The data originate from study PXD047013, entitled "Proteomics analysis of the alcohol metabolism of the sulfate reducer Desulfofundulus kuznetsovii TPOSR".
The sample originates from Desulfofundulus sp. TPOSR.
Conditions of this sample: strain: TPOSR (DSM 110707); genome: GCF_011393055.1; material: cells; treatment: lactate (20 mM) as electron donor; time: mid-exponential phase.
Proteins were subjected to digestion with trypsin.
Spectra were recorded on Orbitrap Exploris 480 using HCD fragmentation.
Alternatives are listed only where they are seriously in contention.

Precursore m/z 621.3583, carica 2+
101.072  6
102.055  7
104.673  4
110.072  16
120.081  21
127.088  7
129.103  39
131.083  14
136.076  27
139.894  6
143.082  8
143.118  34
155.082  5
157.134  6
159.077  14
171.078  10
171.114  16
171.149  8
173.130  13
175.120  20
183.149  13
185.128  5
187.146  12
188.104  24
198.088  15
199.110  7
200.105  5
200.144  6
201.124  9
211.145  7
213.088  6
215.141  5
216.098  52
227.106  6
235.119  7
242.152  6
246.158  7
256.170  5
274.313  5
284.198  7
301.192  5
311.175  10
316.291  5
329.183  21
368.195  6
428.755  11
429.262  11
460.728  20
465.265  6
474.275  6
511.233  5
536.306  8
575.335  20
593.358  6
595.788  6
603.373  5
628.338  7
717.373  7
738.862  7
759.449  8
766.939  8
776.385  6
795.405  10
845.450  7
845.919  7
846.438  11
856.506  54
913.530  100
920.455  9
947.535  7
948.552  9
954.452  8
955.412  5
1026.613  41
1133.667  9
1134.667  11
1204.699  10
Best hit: NTLGPAITIWR [99%]
Formula: C57H92N16O15
Theoretical neutral mass: 1240.6928 Da
Backbone bonds with an ion: 7 of 10
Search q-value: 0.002
Peptide ends: one end was not made by the enzyme
Order taken from the database: N1-T2, A6-I7, I9-W10
Peak assignments:
- 175.120: y1+
- 188.104: a2+
- 198.088: b2-H2O+
- 216.098: b2+
- 301.192: a3+
- 311.175: b3-H2O+
- 329.183: b3+
- 368.195: b4-H2O+
- 428.755: y7++
- 474.275: y3+
- 575.335: y4+
- 759.449: y6+
- 856.506: y7+
- 913.530: y8+
- 1026.613: y9+